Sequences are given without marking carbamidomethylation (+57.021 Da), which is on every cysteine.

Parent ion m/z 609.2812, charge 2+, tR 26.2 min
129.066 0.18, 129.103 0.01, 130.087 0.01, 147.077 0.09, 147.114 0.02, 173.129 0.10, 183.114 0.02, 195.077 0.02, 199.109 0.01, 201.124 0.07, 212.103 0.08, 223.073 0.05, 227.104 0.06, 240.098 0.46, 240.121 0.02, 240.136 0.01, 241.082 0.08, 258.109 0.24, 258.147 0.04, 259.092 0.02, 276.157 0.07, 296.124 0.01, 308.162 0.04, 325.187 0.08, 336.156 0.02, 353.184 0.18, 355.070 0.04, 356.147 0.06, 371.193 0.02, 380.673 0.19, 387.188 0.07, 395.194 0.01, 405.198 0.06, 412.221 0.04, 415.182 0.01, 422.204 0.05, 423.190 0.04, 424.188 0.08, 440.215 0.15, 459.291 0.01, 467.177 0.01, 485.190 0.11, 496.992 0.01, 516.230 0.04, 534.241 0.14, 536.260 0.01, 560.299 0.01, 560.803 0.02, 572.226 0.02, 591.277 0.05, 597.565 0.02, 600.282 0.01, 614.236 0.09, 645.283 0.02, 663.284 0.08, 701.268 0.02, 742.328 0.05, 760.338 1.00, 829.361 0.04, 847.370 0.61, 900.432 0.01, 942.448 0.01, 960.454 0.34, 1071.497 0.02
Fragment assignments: 129.103 y(1)-H2O; 130.087 y(1)-NH3; 147.114 y(1); 173.129 int. LS-CO; 183.114 int. LS-H2O; 199.109 int. PE-CO; 201.124 int. LS; 227.104 int. PE; 240.098 b(2)-H2O; 241.082 b(2)-NH3; 258.109 b(2); 258.147 y(2)-H2O; 259.092 int. EE; 276.157 y(2); 353.184 b(3)-H2O; 356.147 int. PEE; 371.193 b(3); 380.673 y(6)++; 387.188 y(3)-H2O; 405.198 y(3); 415.182 y(7)-H2O++; 424.188 y(7)++; 440.215 b(4)-H2O; 485.190 int. PEEE; 516.230 y(4)-H2O; 534.241 y(4); 600.282 p-H2O++; 614.236 int. PEEEE; 663.284 y(5); 742.328 y(6)-H2O; 760.338 y(6); 829.361 y(7)-H2O; 847.370 y(7); 942.448 y(8)-H2O; 960.454 y(8); 1071.497 y(9)-NH3
Peptide matches: {"EQLSPEEEEK": "99%"}
Molecular formula: C50H80N12O23; Bonds covered: 8 of 9; Neutral mass: 1216.548 Da; Order taken from the database: E1-Q2

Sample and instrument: Source species: Homo sapiens. Precursors were fragmented using HCD.